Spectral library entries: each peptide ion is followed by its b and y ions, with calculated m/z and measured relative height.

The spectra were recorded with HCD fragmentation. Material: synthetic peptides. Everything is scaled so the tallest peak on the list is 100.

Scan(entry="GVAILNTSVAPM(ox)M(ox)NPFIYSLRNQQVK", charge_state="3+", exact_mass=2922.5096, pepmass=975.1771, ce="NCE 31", mz_array=[147.113, 157.097, 228.134, 246.181, 341.218, 454.302, 568.315, 616.341, 669.393, 698.391, 772.442, 972.559, 999.500, 1035.019, 1084.553, 1128.069, 1135.622, 1178.593, 1235.615, 1248.706, 1292.156, 1492.827, 1606.870], intensity_array=[5, 23, 100, 4, 40, 6, 8, 3, 4, 3, 7, 22, 30, 18, 5, 3, 25, 6, 6, 7, 3, 20, 4], label=["y1", "b2", "b3", "y2", "b4", "b5", "y9^2", "y5", "b7", "y11^2", "y6", "y8", "y16^2", "y17^2", "y18^2", "y19^2", "y9", "y20^2", "y21^2", "y10", "y22^2", "y12", "y13"])

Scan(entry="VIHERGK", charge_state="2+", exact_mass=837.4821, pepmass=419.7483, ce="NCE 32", mz_array=[147.113, 204.134, 213.160, 240.134, 313.672, 318.185, 350.219, 360.235, 370.214, 479.261, 489.278, 626.337, 739.421], intensity_array=[24, 1, 5, 2, 100, 1, 5, 6, 24, 1, 24, 81, 8], label=["y1", "y2", "b2", "b4^2", "y5^2", "b5^2", "b3", "y3", "y6^2", "b4", "y4", "y5", "y6"])

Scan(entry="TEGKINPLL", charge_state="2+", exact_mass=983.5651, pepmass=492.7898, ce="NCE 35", mz_array=[132.102, 231.098, 245.186, 288.119, 322.174, 342.239, 370.701, 416.214, 456.282, 529.298, 569.366, 643.341, 697.461, 740.394, 754.482, 853.478, 883.525], intensity_array=[15, 58, 7, 3, 6, 15, 35, 4, 6, 9, 1, 100, 1, 10, 27, 5, 3], label=["y1", "b2", "y2", "b3", "b6^2", "y3", "b7^2", "b4", "y4", "b5", "y5", "b6", "y6", "b7", "y7", "b8", "y8"])

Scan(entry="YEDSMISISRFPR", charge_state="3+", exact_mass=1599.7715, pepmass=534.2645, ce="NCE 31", mz_array=[175.119, 272.172, 293.113, 408.140, 419.240, 431.748, 488.290, 553.811, 597.327, 654.840, 719.361, 862.489], intensity_array=[2, 1, 7, 1, 1, 4, 7, 7, 33, 100, 50, 1], label=["y1", "y2", "b2", "b3", "y3", "y7^2", "y8^2", "y9^2", "y10^2", "y11^2", "y12^2", "y7"])

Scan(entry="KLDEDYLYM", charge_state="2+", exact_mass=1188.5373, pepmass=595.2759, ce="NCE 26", mz_array=[150.058, 242.186, 313.122, 357.213, 382.677, 426.206, 439.219, 486.256, 520.750, 589.269, 601.283, 764.346, 877.430, 1040.494], intensity_array=[40, 1, 48, 1, 1, 1, 2, 1, 1, 1, 5, 22, 100, 42], label=["y1", "b2", "y2", "b3", "b6^2", "y3", "b7^2", "b4", "b8^2", "y4", "b5", "b6", "b7", "b8"])